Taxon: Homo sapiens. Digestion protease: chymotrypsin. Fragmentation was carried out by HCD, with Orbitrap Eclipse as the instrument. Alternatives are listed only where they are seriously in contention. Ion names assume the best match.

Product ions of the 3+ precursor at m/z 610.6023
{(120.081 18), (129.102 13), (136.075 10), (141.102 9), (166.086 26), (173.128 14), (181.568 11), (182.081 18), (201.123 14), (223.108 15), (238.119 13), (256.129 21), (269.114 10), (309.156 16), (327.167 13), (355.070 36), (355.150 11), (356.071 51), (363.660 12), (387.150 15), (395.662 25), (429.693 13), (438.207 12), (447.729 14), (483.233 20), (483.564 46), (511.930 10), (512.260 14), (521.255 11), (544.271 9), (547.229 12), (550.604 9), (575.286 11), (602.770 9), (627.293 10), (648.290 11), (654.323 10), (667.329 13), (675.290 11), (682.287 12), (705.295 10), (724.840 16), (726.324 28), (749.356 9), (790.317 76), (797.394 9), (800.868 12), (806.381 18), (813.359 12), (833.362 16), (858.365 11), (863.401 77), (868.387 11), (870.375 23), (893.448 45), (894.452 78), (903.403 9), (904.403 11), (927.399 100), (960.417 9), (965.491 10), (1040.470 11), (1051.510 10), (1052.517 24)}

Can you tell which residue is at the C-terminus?
F, phenylalanine.

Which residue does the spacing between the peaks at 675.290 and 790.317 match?
Between the peaks lies a gap of 115.027, matching aspartate (D), for which the residue mass is 115.027.

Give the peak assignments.
y1+ = 166.086, y2+ = 223.108, y5+ = 627.293, y7+ = 813.359, y8+ = 870.375, y9+ = 927.399, y10+ = 1040.470, y15++ = 858.365, b5+ = 547.229, b6+ = 675.290, b7+ = 790.317, b7++ = 395.662, b8+ = 903.403, b9+ = 960.417, y7-CH4SO+ = 749.356, y8-CH4SO+ = 806.381, y9-CH4SO+ = 863.401, b5-CH4SO+ = 483.233, b7-NH3++ = 387.150, immonium F = 120.081

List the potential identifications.
GGREM[Oxidation]QDLGGGERM[Oxidation]TGF
Confidence: high, 99%

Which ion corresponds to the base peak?
For m/z 927.399, the assignment is y9+: the last 9 residues (GGGERMTGF), charge 1+.

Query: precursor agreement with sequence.
The deviation from the calculated m/z of 610.6017 is +1.0 ppm.

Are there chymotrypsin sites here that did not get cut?
Cleavage was missed after L8, for a total of 1.